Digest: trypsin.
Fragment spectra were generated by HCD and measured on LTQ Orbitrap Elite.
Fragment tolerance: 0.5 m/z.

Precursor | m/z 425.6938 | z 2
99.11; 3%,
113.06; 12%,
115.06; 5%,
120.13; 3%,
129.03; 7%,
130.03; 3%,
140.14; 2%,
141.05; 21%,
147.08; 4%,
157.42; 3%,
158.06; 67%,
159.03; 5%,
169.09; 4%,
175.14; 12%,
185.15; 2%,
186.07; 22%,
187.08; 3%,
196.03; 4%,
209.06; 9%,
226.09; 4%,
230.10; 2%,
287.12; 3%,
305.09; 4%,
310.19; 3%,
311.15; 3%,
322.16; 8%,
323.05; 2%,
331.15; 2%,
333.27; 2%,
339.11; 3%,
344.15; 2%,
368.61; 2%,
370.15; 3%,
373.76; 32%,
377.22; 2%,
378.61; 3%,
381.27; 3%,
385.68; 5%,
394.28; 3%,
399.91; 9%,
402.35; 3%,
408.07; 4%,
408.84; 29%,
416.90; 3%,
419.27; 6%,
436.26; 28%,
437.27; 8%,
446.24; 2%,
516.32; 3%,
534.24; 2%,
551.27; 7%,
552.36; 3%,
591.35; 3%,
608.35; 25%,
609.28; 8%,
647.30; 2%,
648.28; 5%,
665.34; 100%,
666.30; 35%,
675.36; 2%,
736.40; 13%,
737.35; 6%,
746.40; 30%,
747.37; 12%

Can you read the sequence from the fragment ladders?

With a charge of 2+, the precursor at m/z 425.6938 amounts to 849.373 Da as a neutral molecule.

y ladder as read from the C-terminus, with water plus a proton (19.018) as the base:
y1 175.14: +156.12 = R
y2 322.16: +147.02 = F
y3 436.26: +114.10 = N
y4 551.27: +115.01 = D
y5 608.35: +57.08 = G
y6 665.34: +56.99 = G
y7 736.40: +71.06 = A
End of the y ladder to MH+: 113.98 = N

Match: NAGGDNFR, calculated mass 849.373 Da.

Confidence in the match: 0.99
Ion assignments:
ion	m/z
imm(F)	120.13
a2	158.06
b2-NH3	169.09
y1	175.14
b2	186.07
b3-NH3	226.09
y2	322.16
y3-NH3	419.27
y3	436.26
y3 isotope	437.27
y4-NH3	534.24
y4	551.27
y4 isotope	552.36
y5	608.35
y5 isotope	609.28
y6-H2O	647.30
y6	665.34
y6 isotope	666.30
y7	736.40
y7 isotope	737.35